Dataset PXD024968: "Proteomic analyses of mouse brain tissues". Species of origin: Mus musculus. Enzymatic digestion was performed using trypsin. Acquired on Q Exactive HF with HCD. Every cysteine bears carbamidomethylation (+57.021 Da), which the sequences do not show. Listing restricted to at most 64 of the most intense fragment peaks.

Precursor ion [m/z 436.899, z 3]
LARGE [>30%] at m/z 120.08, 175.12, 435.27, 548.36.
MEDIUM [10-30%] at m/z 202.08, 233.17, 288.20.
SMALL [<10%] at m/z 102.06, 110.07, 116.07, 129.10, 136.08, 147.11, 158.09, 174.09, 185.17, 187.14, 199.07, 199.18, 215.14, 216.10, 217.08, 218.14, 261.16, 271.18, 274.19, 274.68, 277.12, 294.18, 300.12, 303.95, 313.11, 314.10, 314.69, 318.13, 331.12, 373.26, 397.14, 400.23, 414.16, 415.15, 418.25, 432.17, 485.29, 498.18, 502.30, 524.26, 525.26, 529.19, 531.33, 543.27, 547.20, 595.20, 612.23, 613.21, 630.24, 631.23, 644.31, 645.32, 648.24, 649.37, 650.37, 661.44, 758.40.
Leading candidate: NSETDTIIFIR - 99%
Monoisotopic mass: 1307.6721 Da
Backbone bonds with an ion: 9 of 10
Measured neutral mass: 1307.675 Da
Order taken from the database: N1-S2
Identified fragments: Imm-E at 102.06, Imm-F at 120.08, y1-NH3 at 158.09, a2 at 174.09, y1 at 175.12, int TI-CO at 187.14, int SE-H2O at 199.07, b2 at 202.08, int TI at 215.14, int SE at 217.08, y3(2+) at 218.14, int IF-CO at 233.17, int IF at 261.16, y2-NH3 at 271.18, y4(2+) at 274.68, y2 at 288.20, int SET-H2O at 300.12, b3-H2O at 313.11, b3-NH3 at 314.10, int SET at 318.13, b3 at 331.12, b4-H2O at 414.16, b4-NH3 at 415.15, y3-NH3 at 418.25, b4 at 432.17, y3 at 435.27, b5-H2O at 529.19, y4-NH3 at 531.33, b5 at 547.20, y4 at 548.36, b6-H2O at 630.24, b6 at 648.24, y5 at 661.44